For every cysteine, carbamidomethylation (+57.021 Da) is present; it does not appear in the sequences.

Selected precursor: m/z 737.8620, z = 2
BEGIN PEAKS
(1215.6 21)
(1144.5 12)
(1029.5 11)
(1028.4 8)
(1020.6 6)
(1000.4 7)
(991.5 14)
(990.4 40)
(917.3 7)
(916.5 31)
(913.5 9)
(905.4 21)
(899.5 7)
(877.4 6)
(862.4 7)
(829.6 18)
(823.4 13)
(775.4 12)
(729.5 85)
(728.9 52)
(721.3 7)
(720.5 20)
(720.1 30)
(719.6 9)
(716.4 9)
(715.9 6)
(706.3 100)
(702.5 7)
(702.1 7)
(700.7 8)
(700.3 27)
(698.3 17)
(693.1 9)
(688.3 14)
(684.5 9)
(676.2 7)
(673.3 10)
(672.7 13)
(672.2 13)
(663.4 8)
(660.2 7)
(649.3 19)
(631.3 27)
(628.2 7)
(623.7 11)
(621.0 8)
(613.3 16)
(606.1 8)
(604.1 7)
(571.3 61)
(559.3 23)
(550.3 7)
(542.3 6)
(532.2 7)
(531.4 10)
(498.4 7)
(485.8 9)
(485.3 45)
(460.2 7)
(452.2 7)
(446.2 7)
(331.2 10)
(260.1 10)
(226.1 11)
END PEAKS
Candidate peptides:
1) VCADLSESKPQQI 99%
Formula: C61H103N17O23S
Calculated mass: 1473.7133 Da
Backbone bonds with an ion: 8 of 12
Observed mass: 1473.709 Da
Order not shown by the fragments: S6-E7, P10-I13
Identified fragments:
m/z 485.3: y4
m/z 613.3: y5
m/z 700.3: y6
m/z 916.5: y8
m/z 1029.5: y9
m/z 1144.5: y10
m/z 1215.6: y11
m/z 688.3: y12++
m/z 331.2: b3
m/z 446.2: b4
m/z 559.3: b5
m/z 775.4: b7
m/z 862.4: b8
m/z 990.4: b9
m/z 899.5: y8-NH3
m/z 628.2: b6-H2O
m/z 260.1: b2 or y2
m/z 728.9: p-H2O++
m/z 917.3: y8 isotope
m/z 991.5: b9 isotope

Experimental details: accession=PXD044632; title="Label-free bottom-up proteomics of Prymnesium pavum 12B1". The material is from Prymnesium parvum. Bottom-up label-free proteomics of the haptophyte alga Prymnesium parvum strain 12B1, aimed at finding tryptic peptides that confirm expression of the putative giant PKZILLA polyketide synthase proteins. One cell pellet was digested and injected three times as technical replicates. The protease here was trypsin. Measured on Orbitrap Fusion (CID). The fragment scans are low resolution (about ±0.5 m/z).